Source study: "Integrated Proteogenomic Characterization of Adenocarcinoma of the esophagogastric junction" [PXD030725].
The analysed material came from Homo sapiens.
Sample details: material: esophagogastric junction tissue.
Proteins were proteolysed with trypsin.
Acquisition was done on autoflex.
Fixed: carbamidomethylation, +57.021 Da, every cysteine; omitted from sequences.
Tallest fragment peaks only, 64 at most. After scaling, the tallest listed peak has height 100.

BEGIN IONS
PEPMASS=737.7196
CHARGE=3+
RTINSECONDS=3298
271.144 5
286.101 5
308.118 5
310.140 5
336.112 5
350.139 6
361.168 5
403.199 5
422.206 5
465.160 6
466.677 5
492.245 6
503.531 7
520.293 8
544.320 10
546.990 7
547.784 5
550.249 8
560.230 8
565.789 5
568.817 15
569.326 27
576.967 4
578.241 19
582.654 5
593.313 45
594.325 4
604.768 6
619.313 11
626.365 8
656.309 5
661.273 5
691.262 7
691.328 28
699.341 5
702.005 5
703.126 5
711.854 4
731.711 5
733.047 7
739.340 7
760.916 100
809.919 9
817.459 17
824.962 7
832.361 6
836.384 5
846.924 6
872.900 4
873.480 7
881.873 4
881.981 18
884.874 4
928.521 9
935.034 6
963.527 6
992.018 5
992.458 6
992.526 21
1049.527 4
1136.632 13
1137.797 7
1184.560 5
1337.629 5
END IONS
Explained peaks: [(593.313, "y5+"), (520.293, "y9++"), (1136.632, "y10+"), (568.817, "y10++"), (760.916, "y14++"), (817.459, "y15++"), (881.981, "y16++"), (963.527, "y17++"), (992.018, "y18++"), (1049.527, "y19++"), (578.241, "b5+"), (691.328, "b6+"), (809.919, "b15++"), (873.480, "y16-NH3++"), (560.230, "b5-H2O+"), (550.249, "a5+"), (731.711, "p-H2O+++"), (465.160, "internal DGYE"), (544.320, "internal PPHLV")]
Plausible peptides:
#1 LDGYELPSSLPPHLVPPSHR (90%)
PTMs: none
Molecular formula: C101H155N27O29
Mass error: -5.2 ppm
Explained intensity: 53%
Bond coverage: 9 of 19
Source protein: EH domain-containing protein 4 (EHD4, Q9H223)
Organism: Homo sapiens
Precursor neutral mass: 2210.137 Da